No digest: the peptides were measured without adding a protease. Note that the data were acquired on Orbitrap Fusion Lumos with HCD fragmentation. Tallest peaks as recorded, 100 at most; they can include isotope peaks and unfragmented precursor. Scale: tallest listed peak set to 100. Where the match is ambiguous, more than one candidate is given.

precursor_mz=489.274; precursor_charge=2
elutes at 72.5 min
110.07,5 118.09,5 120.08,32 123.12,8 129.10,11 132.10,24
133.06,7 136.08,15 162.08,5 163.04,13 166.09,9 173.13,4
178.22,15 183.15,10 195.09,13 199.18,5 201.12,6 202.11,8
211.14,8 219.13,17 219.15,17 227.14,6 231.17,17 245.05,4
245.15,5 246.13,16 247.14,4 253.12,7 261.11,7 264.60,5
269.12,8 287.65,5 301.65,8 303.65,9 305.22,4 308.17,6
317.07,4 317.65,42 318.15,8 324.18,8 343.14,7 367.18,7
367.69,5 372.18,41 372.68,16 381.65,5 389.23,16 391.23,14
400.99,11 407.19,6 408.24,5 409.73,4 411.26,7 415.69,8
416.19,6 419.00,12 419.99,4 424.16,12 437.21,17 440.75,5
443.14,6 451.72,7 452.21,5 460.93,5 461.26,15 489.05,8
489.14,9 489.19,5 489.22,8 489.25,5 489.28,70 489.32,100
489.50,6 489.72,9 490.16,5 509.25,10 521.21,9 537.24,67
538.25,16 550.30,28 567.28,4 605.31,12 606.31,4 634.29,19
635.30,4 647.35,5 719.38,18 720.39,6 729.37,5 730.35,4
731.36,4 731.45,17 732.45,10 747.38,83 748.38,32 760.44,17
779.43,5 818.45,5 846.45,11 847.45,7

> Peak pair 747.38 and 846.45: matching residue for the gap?
Delta = 99.07; match: valine (V) (residue mass 99.07).

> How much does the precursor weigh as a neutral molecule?
That works out to 976.533 Da: (m/z − 1.00728) × 2.

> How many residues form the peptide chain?
It has 9 residues.

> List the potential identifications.
GHNDLPLVL
How sure: very high

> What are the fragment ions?
mz,ion
132.10,y1
231.17,y2
195.09,b2
424.16,b4
537.24,b5
269.12,b5++
634.29,b6
317.65,b6++
747.38,b7
846.45,b8
729.37,b7-H2O
730.35,b7-NH3
509.25,a5
719.38,a7
818.45,a8
110.07,Imm-H
318.15,b6++ M+1
538.25,b5 M+1
635.30,b6 M+1
720.39,a7 M+1
748.38,b7 M+1
847.45,b8 M+1

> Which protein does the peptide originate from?
Dipeptidase 2 (DPEP2, Q9H4A9), residues 88 to 96.

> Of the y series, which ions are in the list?
y1 and y2.

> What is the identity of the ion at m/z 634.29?
m/z 634.29 is due to b6, that is, the first 6 residues (GHNDLP), charge 1+.

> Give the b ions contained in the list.
b2, b4, b5, b6, b7 and b8.